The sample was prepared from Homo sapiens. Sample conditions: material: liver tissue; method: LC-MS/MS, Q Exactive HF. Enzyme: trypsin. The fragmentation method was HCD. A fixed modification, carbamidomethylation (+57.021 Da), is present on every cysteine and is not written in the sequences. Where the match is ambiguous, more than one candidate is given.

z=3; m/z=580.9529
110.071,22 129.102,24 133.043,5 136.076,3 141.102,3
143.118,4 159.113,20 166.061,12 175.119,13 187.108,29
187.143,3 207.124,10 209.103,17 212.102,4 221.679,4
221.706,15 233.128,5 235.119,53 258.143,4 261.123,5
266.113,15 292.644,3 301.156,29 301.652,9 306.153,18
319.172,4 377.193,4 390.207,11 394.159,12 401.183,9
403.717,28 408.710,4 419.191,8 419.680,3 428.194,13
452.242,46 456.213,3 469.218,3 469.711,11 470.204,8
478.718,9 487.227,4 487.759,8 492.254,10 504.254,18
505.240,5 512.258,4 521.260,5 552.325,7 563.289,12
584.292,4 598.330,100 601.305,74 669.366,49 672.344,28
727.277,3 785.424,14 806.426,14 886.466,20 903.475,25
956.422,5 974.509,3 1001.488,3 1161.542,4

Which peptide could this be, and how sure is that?
KSNIHCN[Deamidated]TIAPNAGSR
Confidence in the match: fairly confident, 85%
Alternative assignments: KSN[Deamidated]IHCNTIAPNAGSR [doubtful, 10%]

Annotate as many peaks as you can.
175.119 is y1 +R, 319.172 is y3 +GS, 390.207 is y4 +A, 504.254 is y5 +N, 601.305 is y6 +P, 301.156 is y6(2+), 672.344 is y7 +A, 785.424 is y8 +I, 886.466 is y9 +T, 1001.488 is y10 +N[Deamidated], 1161.542 is y11 +C, 428.194 is b7(2+), 956.422 is b8 +T, 478.718 is b8(2+), 487.227 is y5-17, 292.644 is y6-17(2+), 492.254 is y10-18(2+), 563.289 is b5-17, 419.191 is b7-18(2+), 419.680 is b7-17(2+), 469.711 is b8-18(2+), 470.204 is b8-17(2+), 110.071 is immonium H, 133.043 is immonium C(cam)

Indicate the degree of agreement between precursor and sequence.
m/z (calc) = 580.9530; error = -0.3 ppm.